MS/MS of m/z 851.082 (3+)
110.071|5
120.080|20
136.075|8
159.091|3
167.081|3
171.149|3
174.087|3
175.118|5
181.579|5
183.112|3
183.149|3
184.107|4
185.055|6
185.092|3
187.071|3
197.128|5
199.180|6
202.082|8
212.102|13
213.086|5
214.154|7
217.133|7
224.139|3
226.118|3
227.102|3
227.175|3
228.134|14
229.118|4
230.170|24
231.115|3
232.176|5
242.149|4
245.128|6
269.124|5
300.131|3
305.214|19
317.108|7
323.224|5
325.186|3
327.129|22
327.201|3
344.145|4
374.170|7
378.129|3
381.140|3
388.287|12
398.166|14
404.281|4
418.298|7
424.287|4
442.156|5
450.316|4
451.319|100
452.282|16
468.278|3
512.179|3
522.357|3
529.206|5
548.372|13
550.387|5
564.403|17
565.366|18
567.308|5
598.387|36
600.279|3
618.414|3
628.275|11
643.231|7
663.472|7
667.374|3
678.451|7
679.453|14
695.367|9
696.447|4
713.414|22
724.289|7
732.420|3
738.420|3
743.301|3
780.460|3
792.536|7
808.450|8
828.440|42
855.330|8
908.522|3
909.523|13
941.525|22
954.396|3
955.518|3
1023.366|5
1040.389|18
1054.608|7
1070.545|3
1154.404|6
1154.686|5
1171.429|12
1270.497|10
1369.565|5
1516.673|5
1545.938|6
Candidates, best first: {"NSDPNDPNGEMVVQLLDDFK(tmtpro)": "99%"}
Modifications: a TMTpro tag on K20
Monoisotopic mass: 2550.2233 Da
Backbone bonds with an ion: 13 of 19
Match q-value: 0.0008
Organism: Mus musculus
Order not shown by the fragments: N1-S2, P4-D6, P7-E10
What each peak is: 451.319 is y1, 598.387 is y2, 713.414 is y3, 828.440 is y4, 941.525 is y5, 1054.608 is y6, 202.082 is b2, 317.108 is b3, 643.231 is b6, 1040.389 is b10, 1171.429 is b11, 1270.497 is b12, 1369.565 is b13, 185.055 is b2-NH3, 1023.366 is b10-NH3, 1154.404 is b11-NH3, 174.087 is a2, 269.124 is int. PNG, 327.129 is int. DPN, 327.201 is int. VVQ, 344.145 is int. LDD, 378.129 is int. DDF, 398.166 is int. PNGE, 442.156 is int. DPND, 529.206 is int. PNGEM, 628.275 is int. PNGEMV, 120.080 is Imm-F, 305.214 is whole tag

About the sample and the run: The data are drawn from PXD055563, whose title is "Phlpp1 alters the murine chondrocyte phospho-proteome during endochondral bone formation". Sample origin: Mus musculus. Proteins were cut into peptides with trypsin. Acquisition instrument: Orbitrap Fusion Lumos.